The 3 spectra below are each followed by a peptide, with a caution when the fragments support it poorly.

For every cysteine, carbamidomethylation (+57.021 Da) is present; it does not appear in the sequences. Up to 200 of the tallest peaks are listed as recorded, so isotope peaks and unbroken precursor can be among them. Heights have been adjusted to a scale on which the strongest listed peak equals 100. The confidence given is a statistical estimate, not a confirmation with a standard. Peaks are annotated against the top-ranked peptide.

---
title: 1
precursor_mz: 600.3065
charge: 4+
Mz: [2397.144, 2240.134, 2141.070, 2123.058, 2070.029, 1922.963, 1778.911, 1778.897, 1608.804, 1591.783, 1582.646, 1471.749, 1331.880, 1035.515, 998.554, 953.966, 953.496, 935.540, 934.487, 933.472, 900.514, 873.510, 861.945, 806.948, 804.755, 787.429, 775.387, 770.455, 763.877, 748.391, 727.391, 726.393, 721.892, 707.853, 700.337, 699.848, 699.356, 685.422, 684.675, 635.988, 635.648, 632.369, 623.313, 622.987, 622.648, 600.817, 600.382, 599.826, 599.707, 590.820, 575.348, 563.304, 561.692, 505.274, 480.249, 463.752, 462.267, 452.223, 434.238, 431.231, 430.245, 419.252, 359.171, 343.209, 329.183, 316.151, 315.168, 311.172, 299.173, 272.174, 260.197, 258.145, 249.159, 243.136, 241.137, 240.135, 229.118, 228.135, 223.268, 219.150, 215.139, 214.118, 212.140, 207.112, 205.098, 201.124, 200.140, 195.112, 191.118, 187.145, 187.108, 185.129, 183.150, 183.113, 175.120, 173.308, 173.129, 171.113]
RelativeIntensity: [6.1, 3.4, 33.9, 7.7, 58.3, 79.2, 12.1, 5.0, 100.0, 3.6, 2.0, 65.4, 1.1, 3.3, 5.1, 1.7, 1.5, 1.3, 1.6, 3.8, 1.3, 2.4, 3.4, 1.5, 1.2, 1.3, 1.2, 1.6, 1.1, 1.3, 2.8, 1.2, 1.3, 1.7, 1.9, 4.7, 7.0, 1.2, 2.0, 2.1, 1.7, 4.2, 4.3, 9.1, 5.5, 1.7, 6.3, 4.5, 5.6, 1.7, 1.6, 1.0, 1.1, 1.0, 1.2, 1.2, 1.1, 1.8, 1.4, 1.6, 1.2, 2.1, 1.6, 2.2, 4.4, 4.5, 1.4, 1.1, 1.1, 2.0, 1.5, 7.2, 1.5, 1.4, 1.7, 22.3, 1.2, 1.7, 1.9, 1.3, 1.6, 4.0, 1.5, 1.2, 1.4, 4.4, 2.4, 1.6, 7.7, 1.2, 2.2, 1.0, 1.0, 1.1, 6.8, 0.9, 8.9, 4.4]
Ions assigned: 175.120 y1, 480.249 y4, 563.304 y9^2+, 1471.749 y12, 1608.804 y13, 1778.911 y15, 933.472 y16^2+, 622.648 y16^3+, 1922.963 y17, 2070.029 y18, 1035.515 y18^2+, 2141.070 y19, 2240.134 y20, 258.145 b3, 329.183 b4, 430.245 y7-18^2+, 699.356 y11-17^2+, 1591.783 y13-17, 2123.058 y19-18, 240.135 b3-18, 311.172 b4-18, 171.113 internal-VA, 173.129 internal-TV-28, 183.113 internal-TV-18, 187.145 internal-TI-28, 201.124 internal-TV, 205.098 internal-FG, 215.139 internal-TI, 315.168 internal-GSGL, 241.137 b3-18 13C, 622.987 y16^3+ 13C
Proposed peptide: GTVAFGSGLHGW[Dioxidation]AFTIRQFASR
Assignment confidence: fair

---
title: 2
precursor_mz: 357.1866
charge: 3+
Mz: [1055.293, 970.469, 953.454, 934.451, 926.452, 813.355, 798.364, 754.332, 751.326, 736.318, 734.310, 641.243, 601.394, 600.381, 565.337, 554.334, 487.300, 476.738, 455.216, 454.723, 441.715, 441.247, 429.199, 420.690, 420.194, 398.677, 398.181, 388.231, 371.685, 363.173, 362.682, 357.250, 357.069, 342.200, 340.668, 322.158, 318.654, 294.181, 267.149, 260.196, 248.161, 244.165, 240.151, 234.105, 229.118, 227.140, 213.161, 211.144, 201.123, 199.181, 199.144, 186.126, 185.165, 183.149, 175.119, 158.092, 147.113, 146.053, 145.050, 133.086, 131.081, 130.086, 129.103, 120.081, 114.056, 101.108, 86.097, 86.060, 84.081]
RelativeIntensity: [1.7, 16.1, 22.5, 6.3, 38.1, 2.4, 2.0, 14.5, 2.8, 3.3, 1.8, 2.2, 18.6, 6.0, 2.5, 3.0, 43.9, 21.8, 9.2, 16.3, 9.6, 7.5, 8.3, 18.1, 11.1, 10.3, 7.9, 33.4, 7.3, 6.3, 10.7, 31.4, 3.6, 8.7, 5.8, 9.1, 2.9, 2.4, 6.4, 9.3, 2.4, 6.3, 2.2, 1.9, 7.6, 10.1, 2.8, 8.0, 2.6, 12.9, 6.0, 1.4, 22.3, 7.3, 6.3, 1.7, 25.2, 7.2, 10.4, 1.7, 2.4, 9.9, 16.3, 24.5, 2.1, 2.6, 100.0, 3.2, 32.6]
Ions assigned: 147.113 y1, 248.161 y2, 371.685 y6^2+, 429.199 y7^2+, 970.469 y8, 213.161 b2, 129.103 y1-18, 130.086 y1-17, 362.682 y6-18^2+, 363.173 y6-17^2+, 420.194 y7-18^2+, 420.690 y7-17^2+, 953.454 y8-17, 476.738 y8-18^2+, 185.165 a2, 84.081 K-17 immonium, 86.097 L/I immonium, 101.108 K immonium
Proposed peptide: VLDELTLTK with a calcium ion in place of two protons (+37.947 Da); the site is not settled
Assignment confidence: good
Organism: Homo sapiens

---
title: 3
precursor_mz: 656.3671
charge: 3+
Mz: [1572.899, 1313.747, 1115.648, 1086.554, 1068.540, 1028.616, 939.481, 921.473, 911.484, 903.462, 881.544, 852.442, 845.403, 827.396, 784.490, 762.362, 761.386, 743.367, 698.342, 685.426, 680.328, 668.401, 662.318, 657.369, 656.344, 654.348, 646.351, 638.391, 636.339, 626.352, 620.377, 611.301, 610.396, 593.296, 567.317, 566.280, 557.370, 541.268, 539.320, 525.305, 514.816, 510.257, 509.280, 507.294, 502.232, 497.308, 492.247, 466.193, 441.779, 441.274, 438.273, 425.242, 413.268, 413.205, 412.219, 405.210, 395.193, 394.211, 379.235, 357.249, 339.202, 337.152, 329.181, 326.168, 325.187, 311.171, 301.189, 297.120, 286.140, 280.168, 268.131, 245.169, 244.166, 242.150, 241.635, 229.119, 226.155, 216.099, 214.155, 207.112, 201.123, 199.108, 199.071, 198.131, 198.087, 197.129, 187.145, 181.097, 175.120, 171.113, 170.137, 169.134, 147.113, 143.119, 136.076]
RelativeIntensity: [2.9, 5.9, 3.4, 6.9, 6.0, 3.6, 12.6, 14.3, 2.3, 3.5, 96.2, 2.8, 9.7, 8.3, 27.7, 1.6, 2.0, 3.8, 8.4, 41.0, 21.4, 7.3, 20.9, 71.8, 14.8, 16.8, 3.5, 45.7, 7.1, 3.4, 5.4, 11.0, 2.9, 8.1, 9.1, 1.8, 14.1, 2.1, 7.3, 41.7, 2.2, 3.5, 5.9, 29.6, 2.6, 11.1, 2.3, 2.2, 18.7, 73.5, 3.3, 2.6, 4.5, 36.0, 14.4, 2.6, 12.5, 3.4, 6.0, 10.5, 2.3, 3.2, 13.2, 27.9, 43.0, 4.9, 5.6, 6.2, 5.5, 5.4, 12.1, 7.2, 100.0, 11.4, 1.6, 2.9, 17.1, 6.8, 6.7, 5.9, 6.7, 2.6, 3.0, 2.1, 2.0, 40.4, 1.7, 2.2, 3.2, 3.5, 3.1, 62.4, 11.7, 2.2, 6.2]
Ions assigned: 147.113 y1, 244.166 y2, 357.249 y3, 557.370 y5, 685.426 y6, 784.490 y7, 881.544 y8, 441.274 y8^2+, 1028.616 y9, 514.816 y9^2+, 1115.648 y10, 1313.747 y12, 242.150 b3, 339.202 b4, 438.273 b5, 567.317 b6, 654.348 b7, 852.442 b9, 939.481 b10, 1086.554 b11, 226.155 y2-18, 668.401 y6-17, 636.339 b7-18, 921.473 b10-18, 1068.540 b11-18, 214.155 a3, 539.320 a6, 626.352 a7, 911.484 a10, 143.119 internal-GL-28, 169.134 internal-PV-28, 171.113 internal-GL, 181.097 internal-PT-18, 197.129 internal-PV, 198.087 internal-QS-18, 199.108 internal-PT, 201.123 internal-SL, 216.099 internal-QS, 229.119 internal-VE, 268.131 internal-SPT-18, 286.140 internal-SPT, 311.171 internal-QSL-18, 325.187 internal-PVQ, 329.181 internal-QSL, 412.219 internal-PVQS, 413.205 internal-PVES, 510.257 internal-PVESP, 525.305 internal-PVQSL, 611.301 internal-PVESPT, 638.391 internal-PVQSLI, 170.137 internal-PV-28 13C, 198.131 internal-PV 13C, 245.169 y2 13C, 441.779 y8^2+ 13C
Proposed peptide: AGLPVESPTSFPVQSLIPK
Assignment confidence: firm
Modified residues: none
Backbone bonds with an ion: 14 of 18
Organism: Verticillium dahliae
Residues the ladder does not order: A1-L3, P8-T9, S15-L16

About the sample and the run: organism=Verticillium dahliae JR2. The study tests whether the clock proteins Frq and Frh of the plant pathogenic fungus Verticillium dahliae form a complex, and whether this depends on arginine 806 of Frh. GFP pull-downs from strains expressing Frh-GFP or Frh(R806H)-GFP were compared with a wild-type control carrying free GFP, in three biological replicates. The peptides come from proteins digested with trypsin. Note that the instrument was Q Exactive HF. Peaks come from MaxQuant's processed lists, in which most multiply charged fragments are given as 1+.